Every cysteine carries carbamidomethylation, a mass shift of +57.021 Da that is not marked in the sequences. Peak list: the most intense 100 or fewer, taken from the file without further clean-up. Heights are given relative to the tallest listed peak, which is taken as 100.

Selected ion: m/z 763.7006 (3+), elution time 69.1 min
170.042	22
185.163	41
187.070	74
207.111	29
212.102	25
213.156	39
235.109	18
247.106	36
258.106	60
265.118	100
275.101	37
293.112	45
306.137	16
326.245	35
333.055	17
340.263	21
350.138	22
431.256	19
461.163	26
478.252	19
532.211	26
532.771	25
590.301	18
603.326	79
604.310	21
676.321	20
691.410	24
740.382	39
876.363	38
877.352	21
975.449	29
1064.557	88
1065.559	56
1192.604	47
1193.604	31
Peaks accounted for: 187.070 int GE, 212.102 int PN, 235.109 int AY, 258.106 int GEA, 265.118 a2, 275.101 b2-18, 293.112 b2, 350.138 b3, 461.163 b4-18, 532.211 b5-18, 532.771 y9(2+), 603.326 y5, 740.382 y6, 1064.557 y9, 1065.559 y9 M+1, 1192.604 y11, 1193.604 y11 M+1
Top hit: EYGEAAAYEIGAPNLHPDLMK (90%)
Molecular formula: C102H153N25O33S
Calculated mass: 2288.0783 Da
Matched intensity: 63%
Cleavages seen: 6 of 20
Precursor neutral mass: 2288.080 Da
Residues the ladder does not order: E1-Y2, E4-I10, G11-A12, P13-L15, P17-K21

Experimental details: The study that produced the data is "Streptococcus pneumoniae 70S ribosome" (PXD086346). Sample source (organism): Streptococcus pneumoniae TIGR4. The sample: strain: TIGR4; material: purified 70S ribosome; genotype: wild type; extract: in-gel trypsin digest, three gel slices. Proteins were proteolysed with trypsin. The mass spectrometer was Q Exactive HF.